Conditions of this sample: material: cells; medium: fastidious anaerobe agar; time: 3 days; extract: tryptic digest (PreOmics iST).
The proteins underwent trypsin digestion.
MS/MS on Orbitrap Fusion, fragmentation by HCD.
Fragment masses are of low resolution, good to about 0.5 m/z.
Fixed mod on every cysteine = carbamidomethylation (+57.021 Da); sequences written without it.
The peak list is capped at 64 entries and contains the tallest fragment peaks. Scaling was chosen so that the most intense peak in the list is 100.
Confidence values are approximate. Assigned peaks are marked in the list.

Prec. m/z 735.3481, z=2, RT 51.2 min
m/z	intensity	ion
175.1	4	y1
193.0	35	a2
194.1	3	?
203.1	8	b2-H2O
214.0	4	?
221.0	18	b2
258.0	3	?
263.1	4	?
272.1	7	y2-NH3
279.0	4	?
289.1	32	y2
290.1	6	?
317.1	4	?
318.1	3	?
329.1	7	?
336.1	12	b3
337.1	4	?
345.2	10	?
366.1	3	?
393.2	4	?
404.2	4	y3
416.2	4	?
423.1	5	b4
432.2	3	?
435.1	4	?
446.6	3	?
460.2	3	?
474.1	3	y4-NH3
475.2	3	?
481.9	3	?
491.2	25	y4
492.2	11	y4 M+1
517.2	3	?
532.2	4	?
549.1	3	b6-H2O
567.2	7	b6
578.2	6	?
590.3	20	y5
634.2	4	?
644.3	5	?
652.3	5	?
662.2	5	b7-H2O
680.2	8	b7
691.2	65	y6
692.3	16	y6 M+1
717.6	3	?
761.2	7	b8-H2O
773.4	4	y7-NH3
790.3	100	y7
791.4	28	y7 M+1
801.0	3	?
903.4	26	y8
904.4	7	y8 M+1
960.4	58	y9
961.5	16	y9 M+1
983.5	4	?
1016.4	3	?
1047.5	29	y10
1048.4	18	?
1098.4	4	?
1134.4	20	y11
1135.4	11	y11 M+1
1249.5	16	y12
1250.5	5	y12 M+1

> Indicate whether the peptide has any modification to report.
No, none.

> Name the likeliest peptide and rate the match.
GYDSSGIVTVSDNR [0.99]

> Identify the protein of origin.
Glutamine--fructose-6-phosphate aminotransferase [isomerizing] (glmS, D6GSZ2), residues 28 to 41.

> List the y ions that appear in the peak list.
y1, y2, y3, y4, y5, y6, y7, y8, y9, y10, y11 and y12.

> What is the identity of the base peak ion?
Ion y7 is the peak at m/z 790.3: the last 7 residues (VTVSDNR), charge 1+.

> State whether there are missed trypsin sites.
There are none.